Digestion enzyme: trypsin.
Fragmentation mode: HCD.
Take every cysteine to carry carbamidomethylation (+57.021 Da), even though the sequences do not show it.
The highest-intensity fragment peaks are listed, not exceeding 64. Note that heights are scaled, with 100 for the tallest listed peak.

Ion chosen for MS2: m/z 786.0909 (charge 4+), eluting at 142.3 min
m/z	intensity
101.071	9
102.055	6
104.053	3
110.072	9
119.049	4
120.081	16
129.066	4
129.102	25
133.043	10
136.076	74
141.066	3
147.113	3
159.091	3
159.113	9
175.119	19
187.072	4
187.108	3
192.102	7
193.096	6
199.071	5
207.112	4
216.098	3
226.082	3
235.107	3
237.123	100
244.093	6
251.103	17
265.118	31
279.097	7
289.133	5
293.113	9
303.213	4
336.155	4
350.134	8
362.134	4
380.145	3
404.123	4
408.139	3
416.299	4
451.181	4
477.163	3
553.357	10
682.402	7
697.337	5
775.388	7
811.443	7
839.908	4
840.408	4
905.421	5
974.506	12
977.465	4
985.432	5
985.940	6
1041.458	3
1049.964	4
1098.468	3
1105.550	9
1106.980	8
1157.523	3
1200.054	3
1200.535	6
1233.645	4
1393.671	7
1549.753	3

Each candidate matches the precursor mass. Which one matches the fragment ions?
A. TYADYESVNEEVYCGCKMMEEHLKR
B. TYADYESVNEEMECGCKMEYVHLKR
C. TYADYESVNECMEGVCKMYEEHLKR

Answer: C, TYADYESVNECMEGVCKMYEEHLKR.

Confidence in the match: almost certain
Peak assignments: 175.119: y1, 303.213: y2, 416.299: y3, 553.357: y4, 682.402: y5, 811.443: y6, 974.506: y7, 1105.550: y8, 1233.645: y9, 1393.671: y10, 697.337: y10 2+, 1549.753: y12, 775.388: y12 2+, 839.908: y13 2+, 905.421: y14 2+, 985.432: y15 2+, 1049.964: y16 2+, 1106.980: y17 2+, 1200.054: y19 2+, 265.118: b2, 336.155: b3, 451.181: b4, 1041.458: y16-NH3 2+, 1098.468: y17-NH3 2+, 237.123: a2, 159.113: int. SV-CO, 187.072: int. AD, 187.108: int. SV, 207.112: int. YA-CO, 216.098: int. NE-CO, 226.082: int. NE-H2O, 235.107: int. YA, 244.093: int. NE, 251.103: int. DY-CO, 279.097: int. DY, 289.133: int. CK, 293.113: int. YE, 350.134: int. YAD, 362.134: int. YES-H2O, 380.145: int. YES, 404.123: int. NEC, 408.139: int. DYE, 102.055: immonium E, 104.053: immonium M, 110.072: immonium H, 133.043: immonium C(cam), 136.076: immonium Y, 840.408: y13 2+ isotope, 985.940: y15 2+ isotope